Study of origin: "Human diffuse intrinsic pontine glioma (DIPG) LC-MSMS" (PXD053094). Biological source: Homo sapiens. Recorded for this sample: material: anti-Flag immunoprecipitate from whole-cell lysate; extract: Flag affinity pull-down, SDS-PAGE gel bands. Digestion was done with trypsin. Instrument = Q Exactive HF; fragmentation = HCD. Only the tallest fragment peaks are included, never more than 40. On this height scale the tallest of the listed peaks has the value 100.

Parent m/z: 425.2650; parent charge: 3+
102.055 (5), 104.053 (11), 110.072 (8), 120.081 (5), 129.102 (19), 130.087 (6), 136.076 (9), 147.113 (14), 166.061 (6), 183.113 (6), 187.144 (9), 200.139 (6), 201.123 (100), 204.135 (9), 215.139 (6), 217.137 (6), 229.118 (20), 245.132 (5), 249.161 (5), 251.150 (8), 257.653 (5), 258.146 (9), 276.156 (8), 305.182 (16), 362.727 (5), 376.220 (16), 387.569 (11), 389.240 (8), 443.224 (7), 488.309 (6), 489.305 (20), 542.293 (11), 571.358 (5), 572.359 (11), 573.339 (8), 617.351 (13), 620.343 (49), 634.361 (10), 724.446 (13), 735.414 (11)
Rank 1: IHVSIPNRIPK (confidence 90%)
Modifications: none | Theoretical neutral mass: 1272.7666 Da | Explained intensity: 17% | Bond coverage: 4 of 10 | Source protein: Cilia- and flagella-associated protein 97 (CFAP97, Q9P2B7) | Location: 112-122 | Neutral mass: 1272.773 Da | Stretches of unproven order: V3-I5, P6-P10
Ion assignments: imm(H) 110.072 | y1-18 129.102 | y1-17 130.087 | y1 147.113 | b2 251.150 | y6^2 362.727 | y10^3 387.569 | y6 724.446